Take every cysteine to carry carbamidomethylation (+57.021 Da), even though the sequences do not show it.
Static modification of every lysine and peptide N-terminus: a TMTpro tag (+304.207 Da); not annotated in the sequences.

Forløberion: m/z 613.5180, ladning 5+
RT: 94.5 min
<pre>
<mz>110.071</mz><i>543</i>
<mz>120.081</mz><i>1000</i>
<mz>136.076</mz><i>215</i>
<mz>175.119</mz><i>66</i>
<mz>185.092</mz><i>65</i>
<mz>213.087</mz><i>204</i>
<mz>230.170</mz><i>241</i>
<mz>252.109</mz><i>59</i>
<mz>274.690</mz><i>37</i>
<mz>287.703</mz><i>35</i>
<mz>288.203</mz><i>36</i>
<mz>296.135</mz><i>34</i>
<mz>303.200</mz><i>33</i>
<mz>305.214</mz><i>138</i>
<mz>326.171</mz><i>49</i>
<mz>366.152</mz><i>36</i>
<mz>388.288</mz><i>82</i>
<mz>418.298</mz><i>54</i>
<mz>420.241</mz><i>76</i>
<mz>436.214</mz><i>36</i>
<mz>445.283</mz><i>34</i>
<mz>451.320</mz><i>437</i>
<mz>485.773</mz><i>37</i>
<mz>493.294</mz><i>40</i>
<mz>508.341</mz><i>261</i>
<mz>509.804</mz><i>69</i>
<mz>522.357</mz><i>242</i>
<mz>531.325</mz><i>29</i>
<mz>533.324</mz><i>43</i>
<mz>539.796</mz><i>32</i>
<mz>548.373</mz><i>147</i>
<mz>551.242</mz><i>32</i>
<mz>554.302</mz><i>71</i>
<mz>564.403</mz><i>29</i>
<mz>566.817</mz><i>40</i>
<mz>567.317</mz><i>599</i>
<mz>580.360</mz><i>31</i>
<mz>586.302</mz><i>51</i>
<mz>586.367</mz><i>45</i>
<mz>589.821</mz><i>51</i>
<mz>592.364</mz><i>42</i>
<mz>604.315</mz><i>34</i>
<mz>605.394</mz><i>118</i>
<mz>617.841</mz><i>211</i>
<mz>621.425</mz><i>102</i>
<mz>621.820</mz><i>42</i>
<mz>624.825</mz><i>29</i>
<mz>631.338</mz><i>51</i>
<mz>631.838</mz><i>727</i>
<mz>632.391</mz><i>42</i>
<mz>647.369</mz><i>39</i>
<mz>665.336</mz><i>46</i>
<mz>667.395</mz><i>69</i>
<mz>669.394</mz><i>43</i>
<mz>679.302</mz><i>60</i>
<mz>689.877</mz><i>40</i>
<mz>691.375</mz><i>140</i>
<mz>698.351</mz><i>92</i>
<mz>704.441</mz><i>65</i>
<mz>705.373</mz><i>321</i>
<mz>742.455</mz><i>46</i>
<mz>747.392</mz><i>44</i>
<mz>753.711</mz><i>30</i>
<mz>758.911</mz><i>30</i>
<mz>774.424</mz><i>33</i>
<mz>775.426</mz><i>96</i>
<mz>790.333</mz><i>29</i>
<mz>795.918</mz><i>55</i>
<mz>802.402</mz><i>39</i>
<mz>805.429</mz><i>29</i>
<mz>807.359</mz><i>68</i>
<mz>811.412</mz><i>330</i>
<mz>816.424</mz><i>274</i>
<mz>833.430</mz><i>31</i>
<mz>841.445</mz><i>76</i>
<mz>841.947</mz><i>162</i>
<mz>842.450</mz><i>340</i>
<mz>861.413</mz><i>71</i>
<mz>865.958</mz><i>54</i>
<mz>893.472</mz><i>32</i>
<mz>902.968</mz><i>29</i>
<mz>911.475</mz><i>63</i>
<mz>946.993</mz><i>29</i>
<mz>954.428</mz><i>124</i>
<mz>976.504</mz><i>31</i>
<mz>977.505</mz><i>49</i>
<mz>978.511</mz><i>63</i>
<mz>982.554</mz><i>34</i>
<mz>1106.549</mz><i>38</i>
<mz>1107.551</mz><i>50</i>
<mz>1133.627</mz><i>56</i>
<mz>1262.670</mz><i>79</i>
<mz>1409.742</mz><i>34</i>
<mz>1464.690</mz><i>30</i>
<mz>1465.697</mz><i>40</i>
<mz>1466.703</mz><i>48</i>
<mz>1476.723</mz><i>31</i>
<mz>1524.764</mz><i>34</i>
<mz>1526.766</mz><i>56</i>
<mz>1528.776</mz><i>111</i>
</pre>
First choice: LRFPAEDEFPDLSAHNNHM[Oxidation]AK, very high
Modified residues: oxidation on M19; Calculated mass: 3062.5529 Da; Bonds covered: 14 of 20; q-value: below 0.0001; Residues the ladder does not order: F3-A5, P10-D11, H15-H18
Marked peaks:
imm. H 110.071
imm. F 120.081
PD-CO internal 185.092
PD internal 213.087
HN internal 252.109
b2 2+ 287.703
SAH internal 296.135
whole tag 305.214
PDL internal 326.171
HNN internal 366.152
b1 418.298
b5 2+ 445.283
y1 451.320
b6 2+ 509.804
y2 522.357
y7-CH4SO 2+ 554.302
b7 2+ 567.317
y7 2+ 586.302
y8-CH4SO 2+ 589.821
y3-CH4SO 605.394
y8 2+ 621.820
b8 2+ 631.838
y9 2+ 665.336
y3 669.394
b3-NH3 704.441
b9 2+ 705.373
y4-CH4SO 742.455
b11-H2O 2+ 802.402
b11 2+ 811.412
b13 2+ 911.475
b14 2+ 946.993
b7 1133.627
b8 1262.670
b9 1409.742

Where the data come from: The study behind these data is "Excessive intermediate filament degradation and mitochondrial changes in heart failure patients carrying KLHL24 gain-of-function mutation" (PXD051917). The sample is from Homo sapiens. Digestion of the proteins employed trypsin. The instrument was Orbitrap Exploris 480, and the fragmentation method was HCD.